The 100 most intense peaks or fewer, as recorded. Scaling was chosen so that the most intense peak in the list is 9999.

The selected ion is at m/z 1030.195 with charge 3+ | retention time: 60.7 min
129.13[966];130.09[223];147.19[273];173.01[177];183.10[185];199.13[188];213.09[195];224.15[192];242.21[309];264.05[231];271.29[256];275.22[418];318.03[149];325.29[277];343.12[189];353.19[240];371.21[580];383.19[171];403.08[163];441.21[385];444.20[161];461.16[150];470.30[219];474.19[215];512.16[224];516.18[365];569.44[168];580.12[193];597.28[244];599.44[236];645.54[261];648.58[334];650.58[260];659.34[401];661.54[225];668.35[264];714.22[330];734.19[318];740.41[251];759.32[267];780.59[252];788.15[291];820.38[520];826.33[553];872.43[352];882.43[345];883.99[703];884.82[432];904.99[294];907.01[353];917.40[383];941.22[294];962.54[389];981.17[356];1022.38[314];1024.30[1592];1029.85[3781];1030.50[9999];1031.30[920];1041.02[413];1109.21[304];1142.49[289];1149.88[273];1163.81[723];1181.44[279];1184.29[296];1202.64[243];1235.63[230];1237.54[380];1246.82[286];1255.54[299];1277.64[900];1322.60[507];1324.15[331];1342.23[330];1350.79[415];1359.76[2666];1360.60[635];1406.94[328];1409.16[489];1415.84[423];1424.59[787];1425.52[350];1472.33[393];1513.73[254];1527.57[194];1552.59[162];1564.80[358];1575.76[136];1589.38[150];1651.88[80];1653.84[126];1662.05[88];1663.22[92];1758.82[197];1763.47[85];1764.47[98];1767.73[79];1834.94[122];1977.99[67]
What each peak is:
1359.76 → y25^2
129.13 → y1-H2O
1277.64 → b24^2
1424.59 → y26^2
1163.81 → b22^2
883.99 → b16^2
371.21 → b3
826.33 → b15^2
1322.60 → y12
275.22 → y2
907.01 → y25^3
882.43 → y16^2
1342.23 → b25-H2O^2
714.22 → b13^2
242.21 → b2
788.15 → y14^2
1246.82 → y23^2
147.19 → y1
597.28 → b5
353.19 → b3-H2O
1235.63 → y11
580.12 → b5-NH3
224.15 → b2-H2O
343.12 → a3
1651.88 → b15
Match: KIEPELESDATITSHDSSTNGLIDFIKK (prob. 98%)
Theoretical neutral mass: 3087.5612 Da; Bonds covered: 13 of 27; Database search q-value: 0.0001; From protein: Glucose-6-phosphate isomerase (gpi.L, A0A1L8GL32); Organism: Xenopus laevis; Measured neutral mass: 3087.563 Da

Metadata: organism=Xenopus laevis. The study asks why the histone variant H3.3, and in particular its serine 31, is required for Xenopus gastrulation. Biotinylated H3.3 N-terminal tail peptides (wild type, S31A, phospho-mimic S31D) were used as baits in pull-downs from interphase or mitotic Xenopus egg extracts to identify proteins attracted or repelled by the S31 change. Recorded for this sample: material: egg extract; extract: biotinylated H3.3 N-terminal tail peptide pull-down, streptavidin beads. Proteins were subjected to digestion with trypsin. Fragmentation was carried out by HCD, with Orbitrap Fusion as the instrument. Fragment masses are of low resolution, good to about 0.5 m/z.